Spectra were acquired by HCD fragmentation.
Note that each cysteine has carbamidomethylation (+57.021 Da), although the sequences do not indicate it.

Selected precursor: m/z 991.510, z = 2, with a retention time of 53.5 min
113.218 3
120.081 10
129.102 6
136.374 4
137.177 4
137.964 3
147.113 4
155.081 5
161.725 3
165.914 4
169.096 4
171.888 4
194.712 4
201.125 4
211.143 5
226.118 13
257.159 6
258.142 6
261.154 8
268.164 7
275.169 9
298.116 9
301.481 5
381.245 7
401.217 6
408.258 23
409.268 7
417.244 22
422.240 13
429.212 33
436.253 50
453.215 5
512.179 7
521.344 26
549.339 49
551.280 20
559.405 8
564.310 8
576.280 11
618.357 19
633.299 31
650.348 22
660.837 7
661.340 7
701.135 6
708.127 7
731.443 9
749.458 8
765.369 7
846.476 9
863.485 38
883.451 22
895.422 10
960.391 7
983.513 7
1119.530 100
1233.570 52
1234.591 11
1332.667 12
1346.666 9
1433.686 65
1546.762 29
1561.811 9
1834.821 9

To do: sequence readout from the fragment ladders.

The uncharged mass of the precursor at m/z 991.510 (2+) is 1981.005 Da.

y ions: C-terminus first, starting mass water plus a proton (19.018):
y1 147.113: +128.095 = K
y2 275.169: +128.056 = Q
y3 422.240: +147.071 = F
y4 551.280: +129.040 = E
y5 650.348: +99.068 = V
y6 765.369: +115.021 = D
y 1119.530: +354.161 = an open gap
y 1233.570: +114.040 = N
y 1346.666: +113.096 = L/I
y 1433.686: +87.020 = S
y 1546.762: +113.076 = L/I
MH+ exceeds the last y ion by 435.25, corresponding to an open gap

b series, N-terminal end first, starting from the mass of a proton (1.007):
b2 169.096: +168.089 = possibly A + P (order not shown)
b3 226.118: +57.022 = G
b5 436.253: +210.135 = possibly L/I + P (order not shown)
b6 549.339: +113.086 = L/I
b8 749.458: +200.119 = possibly L/I + S, or T + V (order not shown)
b9 863.485: +114.027 = N
b 1332.667: +469.182 = an open gap

Sequence with mass gaps: [168.089]G[210.135]LSLN[354.161]DVEFQK. Each L may be isoleucine.

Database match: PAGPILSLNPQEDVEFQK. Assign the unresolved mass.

The gap of 168.089 is PA, calculated 168.090.
The gap of 210.135 is PI, calculated 210.137.
The gap of 354.161 is PQE, calculated 354.154.
Calculated mass 1981.016 Da; observed 1981.005 Da.

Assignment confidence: 99%
Matched peaks: imm F at 120.081 | y(1)-H2O at 129.102 | y(1) at 147.113 | int. GP at 155.081 | b(2) at 169.096 | int. PI at 211.143 | b(3) at 226.118 | y(2)-H2O at 257.159 | y(2)-NH3 at 258.142 | int. GPI at 268.164 | y(2) at 275.169 | int. GPIL at 381.245 | a(5) at 408.258 | y(3) at 422.240 | b(5) at 436.253 | a(6) at 521.344 | b(6) at 549.339 | y(4) at 551.280 | b(7)-H2O at 618.357 | y(5) at 650.348 | b(8)-H2O at 731.443 | b(8) at 749.458 | y(6) at 765.369 | b(9)-NH3 at 846.476 | b(9) at 863.485 | y(9) at 1119.530 | y(10) at 1233.570 | b(13) at 1332.667 | y(11) at 1346.666 | y(12) at 1433.686 | y(13) at 1546.762